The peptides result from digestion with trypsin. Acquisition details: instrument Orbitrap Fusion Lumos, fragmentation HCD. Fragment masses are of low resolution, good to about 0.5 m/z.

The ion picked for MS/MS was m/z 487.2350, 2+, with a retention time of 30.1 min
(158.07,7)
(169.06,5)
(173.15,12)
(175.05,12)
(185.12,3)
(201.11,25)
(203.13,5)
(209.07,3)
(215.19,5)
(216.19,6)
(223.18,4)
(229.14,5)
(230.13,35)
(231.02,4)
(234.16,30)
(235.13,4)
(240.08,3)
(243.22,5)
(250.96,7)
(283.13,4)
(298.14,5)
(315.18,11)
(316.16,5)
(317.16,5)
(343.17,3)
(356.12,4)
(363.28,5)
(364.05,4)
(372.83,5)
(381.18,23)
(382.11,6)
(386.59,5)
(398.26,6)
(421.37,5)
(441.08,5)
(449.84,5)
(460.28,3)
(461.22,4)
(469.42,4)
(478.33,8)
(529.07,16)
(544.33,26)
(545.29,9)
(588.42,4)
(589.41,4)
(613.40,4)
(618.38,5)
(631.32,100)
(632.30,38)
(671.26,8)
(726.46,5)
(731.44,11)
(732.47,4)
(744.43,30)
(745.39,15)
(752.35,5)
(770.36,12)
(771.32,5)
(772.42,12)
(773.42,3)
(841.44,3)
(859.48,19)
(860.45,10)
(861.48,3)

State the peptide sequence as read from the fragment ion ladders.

Neutral mass 972.455 Da (precursor m/z 487.2350, 2+).

y series, read from the C-terminus, starting from water plus a proton (19.018):
y2 234.16: +215.14 = a gap consistent with K/Q + S, or N + T
y3 381.18: +147.02 = F
y4 544.33: +163.15 = Y
y5 631.32: +86.99 = S
y6 744.43: +113.11 = L/I
y7 859.48: +115.05 = D
Taking the last y ion from MH+ leaves 113.98 = a gap consistent with N, or G + G

Reading the b ions from the N-terminus, with a proton (1.007) as the start:
b 230.13: +229.12 = a gap consistent with D + N, or K/Q + T
b 343.17: +113.04 = L/I

Result: <gap 113.98>DLSYF<gap 215.14>, incomplete where a mass is shown. Read L as L or I.

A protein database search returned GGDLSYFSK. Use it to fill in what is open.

Gap 113.98 -> GG (114.043)
Gap 215.14 -> SK (215.127)
Whole peptide: calculated 972.455 Da, measured 972.455.

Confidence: confident, 99%
Assigned peaks: {"234.16": "y2", "381.18": "y3", "544.33": "y4", "631.32": "y5", "744.43": "y6", "859.48": "y7", "230.13": "b3", "343.17": "b4", "216.19": "y2-18", "363.28": "y3-18", "613.40": "y5-18", "726.46": "y6-18", "841.44": "y7-18", "315.18": "a4", "478.33": "p-18^2+", "382.11": "y3 13C", "545.29": "y4 13C", "632.30": "y5 13C", "745.39": "y6 13C", "860.45": "y7 13C"}